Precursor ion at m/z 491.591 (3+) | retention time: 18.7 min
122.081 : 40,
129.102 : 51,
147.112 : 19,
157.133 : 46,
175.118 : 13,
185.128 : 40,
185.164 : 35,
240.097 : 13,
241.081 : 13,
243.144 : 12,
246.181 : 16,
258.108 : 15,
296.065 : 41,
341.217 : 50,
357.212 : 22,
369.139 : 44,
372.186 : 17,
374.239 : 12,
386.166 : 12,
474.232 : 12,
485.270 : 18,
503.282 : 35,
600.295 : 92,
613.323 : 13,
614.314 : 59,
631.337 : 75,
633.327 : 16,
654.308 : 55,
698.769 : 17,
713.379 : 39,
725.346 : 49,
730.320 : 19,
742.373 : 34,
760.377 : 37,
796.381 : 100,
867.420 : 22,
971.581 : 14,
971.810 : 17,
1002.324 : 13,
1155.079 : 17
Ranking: {"NKELDLEQEQVK": "99%"}
Chemical formula: C62H105N17O24 | Calculated mass: 1471.7518 Da | Intensity explained: 45% | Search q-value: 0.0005 | Source protein: WD40 and SMC domain-containing protein (SS50377_12942, V6LQX5) | Observed mass: 1471.751 Da | Residues whose order the peaks leave open: N1-K2
Marked peaks:
129.10 → y1-H2O
147.11 → y1
243.14 → b2
246.18 → y2
357.21 → y3-NH3
372.19 → b3
374.24 → y3
386.17 → internal-QEQ
485.27 → b4
503.28 → y4
600.30 → b5
613.32 → y5-H2O
614.31 → y5-NH3
631.34 → y5
713.38 → b6
742.37 → y6-H2O
760.38 → y6

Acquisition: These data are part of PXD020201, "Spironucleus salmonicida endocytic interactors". The sample is from Spironucleus salmonicida. Experimental condition: extract: native anti-HA co-immunoprecipitation eluate. The protease here was trypsin. Instrument | Orbitrap Fusion Lumos.